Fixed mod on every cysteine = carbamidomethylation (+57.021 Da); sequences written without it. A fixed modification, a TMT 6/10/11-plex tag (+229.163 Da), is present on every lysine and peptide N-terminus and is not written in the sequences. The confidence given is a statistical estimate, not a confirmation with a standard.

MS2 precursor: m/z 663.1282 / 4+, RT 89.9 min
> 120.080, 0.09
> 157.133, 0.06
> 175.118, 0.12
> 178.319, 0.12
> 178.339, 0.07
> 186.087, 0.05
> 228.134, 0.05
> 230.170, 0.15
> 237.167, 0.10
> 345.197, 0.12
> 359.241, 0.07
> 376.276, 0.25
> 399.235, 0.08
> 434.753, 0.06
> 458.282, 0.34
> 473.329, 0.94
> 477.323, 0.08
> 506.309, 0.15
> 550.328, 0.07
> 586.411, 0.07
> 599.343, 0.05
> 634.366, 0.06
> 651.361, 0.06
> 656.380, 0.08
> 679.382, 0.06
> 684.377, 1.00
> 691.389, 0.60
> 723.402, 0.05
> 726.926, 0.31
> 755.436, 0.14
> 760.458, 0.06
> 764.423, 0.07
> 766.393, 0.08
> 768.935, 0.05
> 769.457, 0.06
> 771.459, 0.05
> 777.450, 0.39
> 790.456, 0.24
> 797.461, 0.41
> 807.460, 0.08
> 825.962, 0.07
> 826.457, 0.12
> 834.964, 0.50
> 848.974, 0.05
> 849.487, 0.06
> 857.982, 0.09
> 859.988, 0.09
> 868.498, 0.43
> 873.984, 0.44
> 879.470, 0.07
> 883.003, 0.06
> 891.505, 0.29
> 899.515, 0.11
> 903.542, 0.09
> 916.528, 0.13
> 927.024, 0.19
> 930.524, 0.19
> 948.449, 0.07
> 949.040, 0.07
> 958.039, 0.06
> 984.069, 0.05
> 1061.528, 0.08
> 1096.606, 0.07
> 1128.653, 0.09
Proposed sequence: DLPELALDTPRAPQLVGQFIAR, probability 99%
Modifications: only the fixed ones
Molecular formula: C117[13C]4H198N31[15N]O34
Calculated monoisotopic mass: 2648.4853 Da
Mass error: -0.6 ppm
Intensity explained: 64%
Backbone bonds with an ion: 16 of 21
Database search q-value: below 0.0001
Source protein: Programmed cell death protein 4 (PDCD4, Q53EL6)
Species: Homo sapiens
Observed mass: 2648.484 Da
Residues whose order the peaks leave open: P3-E4, P10-A12, P13-Q14, I20-A21
Assigned peaks: immonium F = 120.08, y1 = 175.12, GQ internal = 186.09, cleaved tag = 230.17, b1 = 345.20, y3 = 359.24, b2 = 458.28, y4 = 506.31, y5 = 634.37, a4 = 656.38, b4 = 684.38, y6 = 691.39, y13^2 = 726.93, y14-NH3^2 = 768.94, y14^2 = 777.45, y7 = 790.46, b5 = 797.46, y15-H2O^2 = 825.96, y15-NH3^2 = 826.46, y15^2 = 834.96, b6 = 868.50, b14^2 = 873.98, y16^2 = 891.51, y8 = 903.54, y17^2 = 927.02, b15^2 = 930.52, b8 = 1096.61, y10 = 1128.65

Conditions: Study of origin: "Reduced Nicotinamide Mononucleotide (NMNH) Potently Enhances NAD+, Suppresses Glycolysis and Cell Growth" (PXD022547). Sample source (organism): Homo sapiens. Sample details: material: cultured cells. The digestion used trypsin. MS/MS on Orbitrap Fusion Lumos, fragmentation by HCD.